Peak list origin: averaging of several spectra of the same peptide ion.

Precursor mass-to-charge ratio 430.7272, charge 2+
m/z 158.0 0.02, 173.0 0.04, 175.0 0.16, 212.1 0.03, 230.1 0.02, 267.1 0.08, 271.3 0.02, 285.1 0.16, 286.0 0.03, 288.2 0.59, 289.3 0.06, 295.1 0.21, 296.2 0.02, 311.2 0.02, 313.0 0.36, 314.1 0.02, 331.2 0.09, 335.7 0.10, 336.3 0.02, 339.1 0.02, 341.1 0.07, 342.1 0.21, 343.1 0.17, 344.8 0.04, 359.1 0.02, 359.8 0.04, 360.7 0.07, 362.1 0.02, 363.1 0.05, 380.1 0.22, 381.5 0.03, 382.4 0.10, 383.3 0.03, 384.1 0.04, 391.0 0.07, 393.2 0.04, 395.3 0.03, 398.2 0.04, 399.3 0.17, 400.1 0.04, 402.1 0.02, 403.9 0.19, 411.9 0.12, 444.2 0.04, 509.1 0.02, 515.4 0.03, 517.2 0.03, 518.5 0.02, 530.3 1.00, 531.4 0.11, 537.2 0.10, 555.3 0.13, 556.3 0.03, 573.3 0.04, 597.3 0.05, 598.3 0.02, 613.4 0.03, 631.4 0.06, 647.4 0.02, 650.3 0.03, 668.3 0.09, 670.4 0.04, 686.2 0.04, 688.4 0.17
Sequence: GDGTLEIR [secure]
Modified residues: none; Elemental formula: C35H61N11O14; Theoretical neutral mass: 859.4399 Da; Protein match: Phosphoribosylformylglycinamidine synthase (ade3, O14228); Position in protein: 404-411; Order not shown by the fragments: G1-D2
Fragment annotation:
m/z 173.0: b2
m/z 175.0: y1
m/z 212.1: b3-H2O
m/z 230.1: b3
m/z 288.2: y2
m/z 331.2: b4
m/z 335.7: y6-H2O++
m/z 399.3: y3-H2O
m/z 400.1: y3-H2O 13C
m/z 444.2: b5
m/z 530.3: y4
m/z 531.4: y4 13C
m/z 555.3: b6-H2O
m/z 556.3: b6-H2O 13C
m/z 573.3: b6
m/z 613.4: y5-H2O
m/z 631.4: y5
m/z 668.3: b7-H2O
m/z 670.4: y6-H2O
m/z 688.4: y6

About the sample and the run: Taxon: Schizosaccharomyces pombe. Dissociation method: CID. Fragments were measured at unit resolution, so match them within 0.5 m/z.